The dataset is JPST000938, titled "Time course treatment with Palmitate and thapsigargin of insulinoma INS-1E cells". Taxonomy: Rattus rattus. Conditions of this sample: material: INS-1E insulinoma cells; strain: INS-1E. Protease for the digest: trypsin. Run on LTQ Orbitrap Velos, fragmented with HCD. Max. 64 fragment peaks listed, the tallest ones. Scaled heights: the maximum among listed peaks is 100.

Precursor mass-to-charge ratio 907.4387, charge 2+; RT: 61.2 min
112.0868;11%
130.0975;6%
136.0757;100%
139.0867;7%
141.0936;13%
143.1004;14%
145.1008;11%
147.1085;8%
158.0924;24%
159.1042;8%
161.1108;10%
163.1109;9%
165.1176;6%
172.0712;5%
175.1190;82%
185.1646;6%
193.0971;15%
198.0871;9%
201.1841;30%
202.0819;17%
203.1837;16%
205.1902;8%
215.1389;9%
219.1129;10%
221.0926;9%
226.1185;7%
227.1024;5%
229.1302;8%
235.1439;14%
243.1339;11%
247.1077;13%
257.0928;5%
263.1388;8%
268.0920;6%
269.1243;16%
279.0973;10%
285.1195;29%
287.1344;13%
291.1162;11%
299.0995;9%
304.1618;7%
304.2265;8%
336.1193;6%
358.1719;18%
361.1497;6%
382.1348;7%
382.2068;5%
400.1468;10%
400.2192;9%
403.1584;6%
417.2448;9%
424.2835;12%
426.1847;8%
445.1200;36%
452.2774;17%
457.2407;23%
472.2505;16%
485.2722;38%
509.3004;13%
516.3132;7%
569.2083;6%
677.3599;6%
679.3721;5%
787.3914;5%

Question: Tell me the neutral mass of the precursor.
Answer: By the relation M = (m/z − 1.00728) × 2, M is 1812.863 Da.

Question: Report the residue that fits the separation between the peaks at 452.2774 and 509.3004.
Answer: Subtraction gives 57.0230, which matches the residue mass of glycine (G) (57.0215).

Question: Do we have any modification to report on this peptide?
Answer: Yes, report an iTRAQ 8-plex tag on the N-terminus and oxidation on M7.

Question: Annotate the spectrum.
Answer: 175.1190 y1 +R, 304.1618 y2 +E, 417.2448 y3 +L, 516.3132 y4 +V, 679.3721 y5 +Y, 452.2774 b1 +[iTRAQ8plex]-F, 509.3004 b2 +G, 787.3914 b4 +YD, 158.0924 y1-NH3, 287.1344 y2-NH3, 400.2192 y3-NH3, 424.2835 a1, 336.1193 int. GYD, 112.0868 immonium R-NH3, 136.0757 immonium Y

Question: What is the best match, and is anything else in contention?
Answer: {"[iTRAQ8plex]-FGYDSNM[Oxidation]YVLER": "99%"}

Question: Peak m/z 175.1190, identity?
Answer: m/z 175.1190 is labelled y1, which refers to the last residue (R), charge 1+.

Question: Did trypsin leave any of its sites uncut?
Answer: Count: 0.

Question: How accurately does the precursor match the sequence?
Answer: We calculate m/z 907.4402, so the error is -1.7 ppm.